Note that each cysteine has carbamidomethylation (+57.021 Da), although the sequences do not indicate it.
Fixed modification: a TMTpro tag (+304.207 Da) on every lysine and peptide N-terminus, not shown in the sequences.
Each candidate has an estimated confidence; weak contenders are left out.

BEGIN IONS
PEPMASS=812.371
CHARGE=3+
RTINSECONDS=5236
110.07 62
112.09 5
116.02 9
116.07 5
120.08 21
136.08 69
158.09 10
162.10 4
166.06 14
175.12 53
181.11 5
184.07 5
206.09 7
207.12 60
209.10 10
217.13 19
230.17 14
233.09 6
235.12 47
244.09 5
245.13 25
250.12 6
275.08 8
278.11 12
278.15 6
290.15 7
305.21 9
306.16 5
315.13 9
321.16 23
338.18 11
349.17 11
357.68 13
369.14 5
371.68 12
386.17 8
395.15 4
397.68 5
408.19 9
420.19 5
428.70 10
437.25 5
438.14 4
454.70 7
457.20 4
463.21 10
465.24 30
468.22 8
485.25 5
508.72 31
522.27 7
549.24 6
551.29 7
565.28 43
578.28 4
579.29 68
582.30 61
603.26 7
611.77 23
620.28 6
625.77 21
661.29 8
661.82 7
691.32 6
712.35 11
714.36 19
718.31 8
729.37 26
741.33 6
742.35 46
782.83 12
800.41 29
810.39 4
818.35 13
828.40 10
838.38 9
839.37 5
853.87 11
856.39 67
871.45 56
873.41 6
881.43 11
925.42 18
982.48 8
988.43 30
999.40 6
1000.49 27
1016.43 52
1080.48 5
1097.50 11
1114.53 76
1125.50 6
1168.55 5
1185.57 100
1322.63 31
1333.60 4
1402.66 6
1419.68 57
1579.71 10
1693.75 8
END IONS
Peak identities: y1 +R (175.12); y2 +Y (338.18); y3 +F (485.25); y4 +P (582.30); y5 +F (729.37); y6 +A (800.41); y7 +A (871.45); y8 +E (1000.49); y9 +N (1114.53); y10 +A (1185.57); y11 +H (1322.63); y11 2+ (661.82); y12 +P (1419.68); y13 +C (1579.71); y14 +N (1693.75); b1 +C (465.24); b2 +N (579.29); b3 +Y (742.35); b4 +N (856.39); b5 +C (1016.43); b7 2+ +PH (625.77); b8 2+ +A (661.29); b9 2+ +N (718.31); b10 2+ +E (782.83); b11 2+ +A (818.35); b12 2+ +A (853.87); y1-NH3 (158.09); y2-NH3 (321.16); y3-NH3 (468.22); y4-NH3 (565.28); y5-NH3 (712.35); y8-H2O (982.48); y9-NH3 (1097.50); y10-NH3 (1168.55); y12-NH3 (1402.66); b4-H2O (838.38); b4-NH3 (839.37); b5-NH3 (999.40); a1 (437.25); a2 (551.29); a3 (714.36); a4 (828.40); a5 (988.43); int HA-CO (181.11); int PH-CO (207.12); int HA (209.10); int FP-CO (217.13); int PH (235.12); int NE (244.09); int FP (245.13); int NY-CO (250.12); int NC (275.08); int NY (278.11); int AAF (290.15); int PHA (306.16); int ANE (315.13); int ANEA (386.17); int CPH (395.15); int PFY (408.19); int YNC (438.14); int PHANE (549.24); int PHANEA (620.28); H immonium (110.07); R-NH3 immonium (112.09); F immonium (120.08); Y immonium (136.08); cleaved tag (305.21)
Best candidate: CNYNCPHANEAAFPFYR (99%)
PTMs: only the fixed ones
Calculated mass: 2434.0908 Da
Share of listed intensity explained: 84%
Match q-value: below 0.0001
Measured neutral mass: 2434.091 Da
Order taken from the database: none

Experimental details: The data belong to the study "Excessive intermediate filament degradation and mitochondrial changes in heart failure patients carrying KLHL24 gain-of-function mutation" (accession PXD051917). Source organism: Homo sapiens. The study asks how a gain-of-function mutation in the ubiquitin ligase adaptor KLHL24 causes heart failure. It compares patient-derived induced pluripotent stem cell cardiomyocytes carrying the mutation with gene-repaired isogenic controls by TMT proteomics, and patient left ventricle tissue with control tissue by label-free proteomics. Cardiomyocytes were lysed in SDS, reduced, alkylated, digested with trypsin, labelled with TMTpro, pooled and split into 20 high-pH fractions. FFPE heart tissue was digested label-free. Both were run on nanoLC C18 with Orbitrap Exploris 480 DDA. Digestion: trypsin. Precursors were fragmented using HCD; instrument: Orbitrap Exploris 480.